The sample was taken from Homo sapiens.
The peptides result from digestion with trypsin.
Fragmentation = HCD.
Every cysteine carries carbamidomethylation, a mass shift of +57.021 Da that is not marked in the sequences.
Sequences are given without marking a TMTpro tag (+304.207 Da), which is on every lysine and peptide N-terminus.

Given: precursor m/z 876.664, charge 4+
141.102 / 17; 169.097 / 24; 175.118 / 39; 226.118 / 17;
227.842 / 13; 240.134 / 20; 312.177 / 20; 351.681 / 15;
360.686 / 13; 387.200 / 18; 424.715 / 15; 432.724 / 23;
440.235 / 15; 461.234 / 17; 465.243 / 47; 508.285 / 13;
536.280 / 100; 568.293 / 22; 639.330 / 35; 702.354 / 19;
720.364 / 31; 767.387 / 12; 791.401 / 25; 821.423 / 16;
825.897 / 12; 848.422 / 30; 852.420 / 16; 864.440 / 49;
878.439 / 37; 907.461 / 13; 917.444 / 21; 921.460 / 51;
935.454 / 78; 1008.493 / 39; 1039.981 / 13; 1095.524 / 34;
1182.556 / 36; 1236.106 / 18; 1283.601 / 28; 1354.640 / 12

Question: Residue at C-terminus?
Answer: Arginine, symbol R.

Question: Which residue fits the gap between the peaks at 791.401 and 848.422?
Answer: A difference of 57.021 is observed; it matches glycine (G), residue mass 57.021.

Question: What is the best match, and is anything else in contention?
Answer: CAPSAGSPAAAVGRES[+79.9663]PGAAATSSSGPQAQQHR (98%)

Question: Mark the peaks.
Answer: int AP-CO (141.102) | int AP (169.097) | y1 (175.118) | int PQ (226.118) | int PAA (240.134) | y2 (312.177) | y7++ (432.724) | y3 (440.235) | y8++ (461.234) | b1 (465.243) | a2 (508.285) | b2 (536.280) | y4 (568.293) | y5 (639.330) | b4-H2O (702.354) | b4 (720.364) | y6 (767.387) | b5 (791.401) | y17++ (825.897) | b6 (848.422) | y7 (864.440) | b16-H3PO4++ (878.439) | a7 (907.461) | b7-H2O (917.444) | y8 (921.460) | b7 (935.454) | y9 (1008.493) | b19++ (1039.981) | y10 (1095.524) | y11 (1182.556) | y26-H3PO4++ (1236.106) | y12 (1283.601) | y13 (1354.640)

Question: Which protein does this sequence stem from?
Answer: 7SK snRNA methylphosphate capping enzyme (MEPCE, Q7L2J0), residues 54 to 86.

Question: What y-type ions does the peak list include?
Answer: y1, y2, y3, y4, y5, y6, y7, y8, y9, y10, y11, y12, y13 and y17.

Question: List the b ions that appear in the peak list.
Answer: b1, b2, b4, b5, b6, b7 and b19.

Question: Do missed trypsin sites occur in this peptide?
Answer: 1, located after R14.